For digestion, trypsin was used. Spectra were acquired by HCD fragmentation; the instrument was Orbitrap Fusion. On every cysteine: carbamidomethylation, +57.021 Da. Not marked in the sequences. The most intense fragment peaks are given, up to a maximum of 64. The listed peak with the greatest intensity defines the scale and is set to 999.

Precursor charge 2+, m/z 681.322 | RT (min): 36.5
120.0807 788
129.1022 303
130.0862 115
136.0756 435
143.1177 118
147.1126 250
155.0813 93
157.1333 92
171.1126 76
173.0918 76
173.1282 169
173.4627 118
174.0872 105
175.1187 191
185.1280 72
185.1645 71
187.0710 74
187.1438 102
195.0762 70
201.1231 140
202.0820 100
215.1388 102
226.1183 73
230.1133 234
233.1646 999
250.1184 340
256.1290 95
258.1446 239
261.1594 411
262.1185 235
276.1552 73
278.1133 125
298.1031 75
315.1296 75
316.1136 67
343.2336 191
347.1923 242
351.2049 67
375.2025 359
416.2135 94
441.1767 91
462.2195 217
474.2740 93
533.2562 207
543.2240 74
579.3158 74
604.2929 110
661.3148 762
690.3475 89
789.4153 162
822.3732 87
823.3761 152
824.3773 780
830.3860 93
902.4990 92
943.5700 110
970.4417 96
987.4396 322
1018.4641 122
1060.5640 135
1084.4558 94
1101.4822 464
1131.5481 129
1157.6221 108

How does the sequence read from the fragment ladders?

For precursor m/z 681.322 and charge 2+: neutral mass 1360.629 Da.

The y ladder begins at 19.018 (water plus a proton) and is read from the C-terminus:
y1 147.1126: +128.0948 = K
y2 276.1552: +129.0426 = E
y3 347.1923: +71.0371 = A
y4 462.2195: +115.0272 = D
y5 533.2562: +71.0367 = A
y6 604.2929: +71.0367 = A
y7 661.3148: +57.0219 = G
y8 824.3773: +163.0625 = Y
y9 987.4396: +163.0623 = Y
y10 1101.4822: +114.0426 = N
Delta (MH+ - last y): 260.15 = tentatively F + L/I, order unknown

b series (read from the N-terminus; start 1.007, a proton):
b2 261.1594: +260.1521 = tentatively F + L/I, order unknown
b3 375.2025: +114.0431 = N

The steps fix [260.1521]NYYGAADAEK, where a mass stands for residues that they leave open.

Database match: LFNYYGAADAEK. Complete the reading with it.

LF accounts for the 260.1521 gap (calc. 260.152).
Peptide mass: 1360.630 Da (calculated).

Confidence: 0.99
Marked peaks: Imm-F at 120.0807 | y1-H2O at 129.1022 | y1-NH3 at 130.0862 | Imm-Y at 136.0756 | y1 at 147.1126 | int. AD at 187.0710 | a2 at 233.1646 | int. NY-CO at 250.1184 | y2-H2O at 258.1446 | b2 at 261.1594 | int. FN at 262.1185 | y2 at 276.1552 | int. NY at 278.1133 | int. DAE-H2O at 298.1031 | int. GAAD at 315.1296 | int. DAE at 316.1136 | y3 at 347.1923 | b3 at 375.2025 | int. NYY at 441.1767 | y4 at 462.2195 | y5 at 533.2562 | y6 at 604.2929 | y7 at 661.3148 | y8 at 824.3773 | y9 at 987.4396 | y10-NH3 at 1084.4558 | y10 at 1101.4822